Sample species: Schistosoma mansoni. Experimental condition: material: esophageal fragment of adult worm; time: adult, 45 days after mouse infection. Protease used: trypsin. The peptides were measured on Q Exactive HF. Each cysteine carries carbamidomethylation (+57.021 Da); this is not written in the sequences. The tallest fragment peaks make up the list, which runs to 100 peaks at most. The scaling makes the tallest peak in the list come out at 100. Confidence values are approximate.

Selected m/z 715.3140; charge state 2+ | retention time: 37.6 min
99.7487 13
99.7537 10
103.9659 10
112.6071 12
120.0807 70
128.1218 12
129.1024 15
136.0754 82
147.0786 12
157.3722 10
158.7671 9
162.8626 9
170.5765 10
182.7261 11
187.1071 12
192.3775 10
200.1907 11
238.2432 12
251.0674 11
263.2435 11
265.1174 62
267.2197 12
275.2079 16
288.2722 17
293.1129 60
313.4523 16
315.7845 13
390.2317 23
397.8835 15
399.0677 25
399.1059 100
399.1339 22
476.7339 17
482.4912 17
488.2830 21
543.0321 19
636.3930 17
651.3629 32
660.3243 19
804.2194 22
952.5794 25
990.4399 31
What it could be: {"YEFSNEGDLNNK": "90%"}
PTMs: none; Chemical formula: C61H88N16O24; Monoisotopic mass: 1428.6157 Da; Cleavages seen: 4 of 11; Species: Schistosoma mansoni; Order not fixed by the main ion series: Y1-E2, S4-E6, G7-D8, L9-K12
Fragment ions: Imm-F (120.0807); y1-H2O (129.1024); Imm-Y (136.0754); a2 (265.1174); b2 (293.1129); y4 (488.2830); y6 (660.3243); y9 (990.4399)